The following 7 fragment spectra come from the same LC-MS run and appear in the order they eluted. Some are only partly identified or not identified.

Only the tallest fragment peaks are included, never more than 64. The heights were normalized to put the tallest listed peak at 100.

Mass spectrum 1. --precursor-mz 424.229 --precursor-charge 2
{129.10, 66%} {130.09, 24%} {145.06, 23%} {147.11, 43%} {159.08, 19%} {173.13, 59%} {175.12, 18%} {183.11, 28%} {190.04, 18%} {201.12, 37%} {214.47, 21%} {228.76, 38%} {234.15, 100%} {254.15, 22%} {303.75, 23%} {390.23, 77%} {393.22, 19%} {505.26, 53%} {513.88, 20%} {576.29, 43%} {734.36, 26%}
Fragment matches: y1+ 147.11, y2+ 234.15, y4+ 390.23, y5+ 505.26, y6+ 576.29, y8+ 734.36, b2+ 201.12, y1-H2O+ 129.10, y1-NH3+ 130.09, b2-H2O+ 183.11, b3-H2O+ 254.15, a2+ 173.13, int(SA) 159.08
What it could be:
* LSAAN[Deamidated]GVSK | 99%
Intensity explained: 77% | Cleavages seen: 7 of 8

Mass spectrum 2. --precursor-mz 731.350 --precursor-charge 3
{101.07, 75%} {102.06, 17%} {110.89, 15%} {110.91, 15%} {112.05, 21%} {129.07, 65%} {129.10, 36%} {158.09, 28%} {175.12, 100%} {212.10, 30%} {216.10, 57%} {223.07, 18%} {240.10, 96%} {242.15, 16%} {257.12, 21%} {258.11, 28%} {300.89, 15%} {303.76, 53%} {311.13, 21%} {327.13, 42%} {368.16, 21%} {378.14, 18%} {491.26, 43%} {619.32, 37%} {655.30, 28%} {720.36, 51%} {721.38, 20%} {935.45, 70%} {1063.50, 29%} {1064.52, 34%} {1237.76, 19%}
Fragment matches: y1+ 175.12, y4+ 491.26, y5+ 619.32, y6+ 720.36, y8+ 935.45, y9+ 1063.50, b2+ 258.11, y1-NH3+ 158.09, b2-H2O+ 240.10, b3-H2O+ 327.13, b6-H2O+ 655.30, a1+ 102.06, int(QS) 216.10, int(QL) 242.15, int(QQ) 257.12, immonium Q 101.07
What it could be:
* EQSSQLQQQAQSQTQSQTR selected as M+1 | 90%
Intensity explained: 65% | Cleavages seen: 7 of 18

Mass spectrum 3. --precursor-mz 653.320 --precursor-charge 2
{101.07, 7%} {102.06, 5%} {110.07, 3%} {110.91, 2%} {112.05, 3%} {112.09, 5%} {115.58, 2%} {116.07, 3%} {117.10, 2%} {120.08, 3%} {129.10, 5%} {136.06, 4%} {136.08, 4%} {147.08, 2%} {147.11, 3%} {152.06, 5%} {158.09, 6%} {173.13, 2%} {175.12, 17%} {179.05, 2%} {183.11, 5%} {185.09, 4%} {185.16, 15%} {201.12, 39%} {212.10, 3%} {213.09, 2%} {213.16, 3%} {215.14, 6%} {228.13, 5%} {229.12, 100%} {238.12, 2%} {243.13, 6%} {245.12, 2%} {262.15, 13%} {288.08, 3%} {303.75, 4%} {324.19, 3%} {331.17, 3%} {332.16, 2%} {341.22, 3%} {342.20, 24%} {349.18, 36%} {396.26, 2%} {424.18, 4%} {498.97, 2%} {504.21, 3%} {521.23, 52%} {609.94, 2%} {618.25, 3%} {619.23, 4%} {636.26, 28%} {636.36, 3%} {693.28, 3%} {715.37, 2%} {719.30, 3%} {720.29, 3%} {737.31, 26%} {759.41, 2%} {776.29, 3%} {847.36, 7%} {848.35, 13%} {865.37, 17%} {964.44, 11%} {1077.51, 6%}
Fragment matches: y1+ 175.12, y2+ 262.15, y3+ 349.18, y5+ 521.23, y6+ 636.26, y7+ 737.31, y8+ 865.37, y9+ 964.44, y10+ 1077.51, b2+ 229.12, b3+ 342.20, y1-NH3+ 158.09, y2-NH3+ 245.12, y3-H2O+ 331.17, y3-NH3+ 332.16, y6-H2O+ 618.25, y6-NH3+ 619.23, y7-H2O+ 719.30, y8-H2O+ 847.36, y8-H2O++ 424.18, b3-H2O+ 324.19, a2+ 201.12, int(LV-CO) 185.16, int(LV) 213.16, int(EL-CO) 215.14, int(VQ) 228.13, int(EL) 243.13, int(N[Deamidated]GD) 288.08, int(LVQ) 341.22, immonium Q 101.07, immonium E 102.06, immonium R-NH3 112.09
What it could be:
* VELVQTN[Deamidated]GDSSR | 99%
Intensity explained: 82% | Cleavages seen: 9 of 11

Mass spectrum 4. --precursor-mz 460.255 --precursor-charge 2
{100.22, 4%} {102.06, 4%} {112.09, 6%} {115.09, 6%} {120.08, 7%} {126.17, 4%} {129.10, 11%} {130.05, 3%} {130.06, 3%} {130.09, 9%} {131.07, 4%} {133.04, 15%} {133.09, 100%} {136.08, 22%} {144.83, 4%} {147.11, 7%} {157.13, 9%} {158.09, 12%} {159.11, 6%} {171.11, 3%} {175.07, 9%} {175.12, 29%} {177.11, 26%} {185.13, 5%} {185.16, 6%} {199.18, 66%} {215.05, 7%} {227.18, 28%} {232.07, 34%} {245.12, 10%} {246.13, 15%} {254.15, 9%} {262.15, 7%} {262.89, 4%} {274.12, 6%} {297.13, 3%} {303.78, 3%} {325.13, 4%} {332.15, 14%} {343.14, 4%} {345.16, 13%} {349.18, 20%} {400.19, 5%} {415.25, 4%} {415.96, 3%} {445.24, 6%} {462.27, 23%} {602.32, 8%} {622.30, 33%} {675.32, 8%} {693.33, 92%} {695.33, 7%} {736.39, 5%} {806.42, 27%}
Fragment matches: y1+ 175.12, y2+ 262.15, y3+ 349.18, y4+ 462.27, y5+ 622.30, y6+ 693.33, y7+ 806.42, b2+ 227.18, y1-NH3+ 158.09, y2-NH3+ 245.12, y3-NH3+ 332.15, y4-NH3+ 445.24, y6-H2O+ 675.32, a2+ 199.18, int(LA-CO) 157.13, int(SS) 175.07, int(LA) 185.13, int(AC[Carbamidomethyl]) 232.07, int(C[Carbamidomethyl]I-CO) 246.13, int(C[Carbamidomethyl]I) 274.12, int(LAC[Carbamidomethyl]) 345.16, immonium R-NH3 112.09, immonium C(cam) 133.04
What it could be:
* ILAC[Carbamidomethyl]ISSR | 99%
Intensity explained: 62% | Cleavages seen: 7 of 7

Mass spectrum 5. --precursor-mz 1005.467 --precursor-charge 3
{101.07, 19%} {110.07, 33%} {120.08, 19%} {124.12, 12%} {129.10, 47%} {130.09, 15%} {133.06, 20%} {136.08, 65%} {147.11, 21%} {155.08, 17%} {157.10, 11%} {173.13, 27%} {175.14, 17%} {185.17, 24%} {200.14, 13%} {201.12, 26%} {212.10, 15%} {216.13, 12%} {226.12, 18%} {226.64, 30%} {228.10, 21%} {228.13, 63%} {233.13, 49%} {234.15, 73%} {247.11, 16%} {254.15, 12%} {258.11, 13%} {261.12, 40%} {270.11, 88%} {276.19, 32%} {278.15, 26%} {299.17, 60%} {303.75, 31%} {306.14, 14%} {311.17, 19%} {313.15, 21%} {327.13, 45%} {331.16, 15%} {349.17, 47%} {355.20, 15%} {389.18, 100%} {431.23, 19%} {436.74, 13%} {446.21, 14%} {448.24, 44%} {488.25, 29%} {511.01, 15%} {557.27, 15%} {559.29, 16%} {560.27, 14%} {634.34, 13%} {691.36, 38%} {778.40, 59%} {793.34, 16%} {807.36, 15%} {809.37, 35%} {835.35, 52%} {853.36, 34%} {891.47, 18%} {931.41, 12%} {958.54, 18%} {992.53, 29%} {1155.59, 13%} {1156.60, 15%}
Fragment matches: y1+ 147.11, y2+ 234.15, y3+ 349.17, y4+ 448.24, y6+ 634.34, y7+ 691.36, y8+ 778.40, y9+ 891.47, y10+ 992.53, y11+ 1155.59, b2+ 228.13, b3+ 299.17, b5+ 559.29, y1-H2O+ 129.10, y1-NH3+ 130.09, y2-H2O+ 216.13, y3-H2O+ 331.16, y10-NH3++ 488.25, a2+ 200.14, int(GPG) 212.10, int(ADA) 258.11, int(PGD) 270.11, int(GPGD) 327.13, int(ALM[Oxidation]G) 389.18, immonium Y 136.08
What it could be:
* LNALM[Oxidation]GGGGAC[Carbamidomethyl]GSGPGDIADAYTLSGSVVDSK selected as M+1 | 80%
* LNALMGGGGAC[Carbamidomethyl]GSGP[Oxidation]GDIADAYTLSGSVVDSK selected as M+1 | 10%
Same sequence; the site is what is uncertain.

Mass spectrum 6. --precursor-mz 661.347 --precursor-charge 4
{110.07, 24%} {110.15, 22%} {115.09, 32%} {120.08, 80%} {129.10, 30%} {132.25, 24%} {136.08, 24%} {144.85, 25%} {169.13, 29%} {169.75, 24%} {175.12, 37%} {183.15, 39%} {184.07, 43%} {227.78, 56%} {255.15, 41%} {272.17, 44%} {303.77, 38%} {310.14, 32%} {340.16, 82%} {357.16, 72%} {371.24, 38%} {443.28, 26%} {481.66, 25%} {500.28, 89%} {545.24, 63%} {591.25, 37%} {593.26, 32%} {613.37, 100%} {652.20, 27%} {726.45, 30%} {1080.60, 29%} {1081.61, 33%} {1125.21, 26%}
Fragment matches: y1+ 175.12, y2+ 272.17, y3+ 371.24, y4+ 500.28, y5+ 613.37, y6+ 726.45, y10+ 1080.60, b5+ 591.25, y2-NH3+ 255.15, int(PPN[Deamidated]) 310.14, int(PQN) 340.16, int(PVC[Carbamidomethyl]) 357.16, int(PPN[Deamidated]GPE) 593.26, immonium F 120.08
What it could be:
* FSPVC[Carbamidomethyl]PQNIPIPPN[Deamidated]GPEALLEVPR | 75%
* FSPVC[Carbamidomethyl]PQN[Deamidated]IPIPPNGPEALLEVPR | 10%

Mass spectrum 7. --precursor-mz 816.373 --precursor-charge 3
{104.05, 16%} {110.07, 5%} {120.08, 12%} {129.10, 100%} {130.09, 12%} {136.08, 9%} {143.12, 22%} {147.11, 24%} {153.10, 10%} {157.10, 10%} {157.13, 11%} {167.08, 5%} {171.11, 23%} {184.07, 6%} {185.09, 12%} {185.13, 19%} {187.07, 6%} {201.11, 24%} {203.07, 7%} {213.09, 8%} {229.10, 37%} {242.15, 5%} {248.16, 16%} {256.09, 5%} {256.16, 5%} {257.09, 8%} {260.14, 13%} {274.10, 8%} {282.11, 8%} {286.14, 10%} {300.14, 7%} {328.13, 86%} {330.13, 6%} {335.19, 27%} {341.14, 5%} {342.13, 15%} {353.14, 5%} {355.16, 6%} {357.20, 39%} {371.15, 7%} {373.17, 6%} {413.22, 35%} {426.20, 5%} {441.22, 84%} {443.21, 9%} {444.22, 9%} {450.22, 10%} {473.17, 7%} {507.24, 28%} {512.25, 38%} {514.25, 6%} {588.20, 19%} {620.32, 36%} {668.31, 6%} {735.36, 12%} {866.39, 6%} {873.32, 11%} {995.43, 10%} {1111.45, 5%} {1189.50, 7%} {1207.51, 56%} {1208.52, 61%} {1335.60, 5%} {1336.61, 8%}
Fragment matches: y1+ 147.11, y2+ 248.16, y3+ 335.19, y4+ 450.22, y5+ 507.24, y6+ 620.32, y7+ 735.36, y8+ 866.39, y9+ 995.43, y11+ 1207.51, y12+ 1335.60, y12++ 668.31, b2+ 257.09, b3+ 328.13, b4+ 441.22, b5+ 512.25, y1-H2O+ 129.10, y1-NH3+ 130.09, y11-H2O+ 1189.50, a2+ 229.10, a3+ 300.14, a4+ 413.22, int(AV-CO) 143.12, int(SP-CO) 157.10, int(LA-CO) 157.13, int(SP-H2O) 167.08, int(AV) 171.11, int(SP) 185.09, int(LA) 185.13, int(AD) 187.07, int(DS) 203.07, int(PD) 213.09, int(AVA) 242.15, int(ALA) 256.16, int(MK) 260.14, int(VAD) 286.14, int(PDE) 342.13, int(PMK) 357.20, int(ADSP) 371.15, int(VADS) 373.17, int(SPMK) 444.22, int(PDEM) 473.17, int(PDEMD) 588.20, immonium M 104.05, y11+ isotope 1208.52
What it could be:
* C[Pyro-carbamidomethyl]LALAVADSPMKPDEMDLGDSTK | 75%

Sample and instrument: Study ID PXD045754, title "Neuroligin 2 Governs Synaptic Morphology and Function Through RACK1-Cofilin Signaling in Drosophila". Sample source (organism): Drosophila melanogaster. The study asks how Drosophila Neuroligin 2 (DNlg2) controls F-actin assembly at the neuromuscular junction. Mass spectrometry was used to find DNlg2-interacting proteins. One experiment used GFP-Trap pull-down of EGFP-tagged DNlg2 against a GFP-only control. The other used GST pull-downs of the extracellular and intracellular DNlg2 fragments incubated with adult fly head lysate. The protein sample was treated with trypsin for digestion. The instrument was Q Exactive, and the fragmentation method was HCD.